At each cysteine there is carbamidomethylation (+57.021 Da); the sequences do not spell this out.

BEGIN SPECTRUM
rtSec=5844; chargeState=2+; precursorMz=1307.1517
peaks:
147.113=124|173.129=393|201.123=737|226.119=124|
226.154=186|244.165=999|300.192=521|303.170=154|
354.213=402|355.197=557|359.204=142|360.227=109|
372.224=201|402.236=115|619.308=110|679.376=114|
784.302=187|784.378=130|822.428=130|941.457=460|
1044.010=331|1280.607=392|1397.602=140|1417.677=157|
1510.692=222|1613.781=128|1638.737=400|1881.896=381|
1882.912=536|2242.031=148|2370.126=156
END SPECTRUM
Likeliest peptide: SIVLDGFPNGPVHFTCNSWIQPK - strong, 90%
Modifications: only the fixed ones | Precursor mass error: +1.6 ppm | Explained intensity: 73% | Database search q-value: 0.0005 | Source protein: Lipoxygenase (KK1_043046, A0A151R074) | Order not shown by the fragments: S1-I2, L4-F7, P8-G10, P11-V12, F14-I20
Assigned peaks: 244.165 -> y2; 201.123 -> b2; 355.197 -> y3-NH3; 1882.912 -> y16 isotope; 300.192 -> b3; 941.457 -> y16++; 354.213 -> y3-H2O; 173.129 -> a2; 1280.607 -> y10; 1881.896 -> y16; 372.224 -> y3; 226.154 -> y2-H2O; 1417.677 -> y11; 2370.126 -> b21; 1613.781 -> y13; 147.113 -> y1; 226.119 -> int(QP)

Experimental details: The sample analysed here came from Cajanus cajan. Experimental condition: material: leaf. Digested with trypsin. Mass spectrometer: Q Exactive HF.